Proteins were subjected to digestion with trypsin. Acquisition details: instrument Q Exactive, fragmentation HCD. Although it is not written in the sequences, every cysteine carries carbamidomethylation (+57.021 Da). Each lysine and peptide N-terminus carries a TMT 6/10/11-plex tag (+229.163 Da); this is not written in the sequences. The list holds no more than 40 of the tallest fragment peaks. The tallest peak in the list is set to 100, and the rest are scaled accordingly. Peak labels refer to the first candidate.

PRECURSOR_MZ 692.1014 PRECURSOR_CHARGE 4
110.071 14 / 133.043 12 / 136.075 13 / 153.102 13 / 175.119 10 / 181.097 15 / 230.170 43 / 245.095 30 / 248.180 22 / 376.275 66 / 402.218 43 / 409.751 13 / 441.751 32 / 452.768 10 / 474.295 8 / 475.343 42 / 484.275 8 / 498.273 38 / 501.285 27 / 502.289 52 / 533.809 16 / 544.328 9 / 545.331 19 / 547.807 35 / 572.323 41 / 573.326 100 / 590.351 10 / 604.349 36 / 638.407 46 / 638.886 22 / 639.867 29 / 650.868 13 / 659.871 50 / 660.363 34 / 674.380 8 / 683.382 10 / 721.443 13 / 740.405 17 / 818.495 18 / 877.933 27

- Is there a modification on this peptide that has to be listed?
  Yes. To report: oxidation on M16.

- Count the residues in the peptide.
  A total of 19 residues.

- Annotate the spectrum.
  - 110.071: immonium H
- 133.043: immonium C(cam)
- 136.075: immonium Y
- 230.170: whole tag
- 245.095: internal-PM[+15.9949]
- 376.275: y1
- 409.751: y5-CH4SO^2
- 441.751: y5^2
- 475.343: y2
- 498.273: b6^2
- 547.807: b7^2
- 604.349: b8^2
- 638.407: y3
- 639.867: b9^2
- 674.380: b10-H2O^2
- 683.382: b10^2
- 721.443: y4-CH4SO
- 740.405: b11^2
- 818.495: y5-CH4SO
- 877.933: b13^2

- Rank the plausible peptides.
  RQAHLCVLASNCDEPM[+15.9949]YVK
Probability: 99%
Alternative assignments: none

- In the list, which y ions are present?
  y1, y2, y3 and y5.

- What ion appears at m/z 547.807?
  The ion b7^2 gives the peak at m/z 547.807; it corresponds to the first 7 residues (RQAHLCV), charge 2+.

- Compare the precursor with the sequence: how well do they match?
  The calculated m/z equals 692.1039; accordingly, the error equals -3.6 ppm.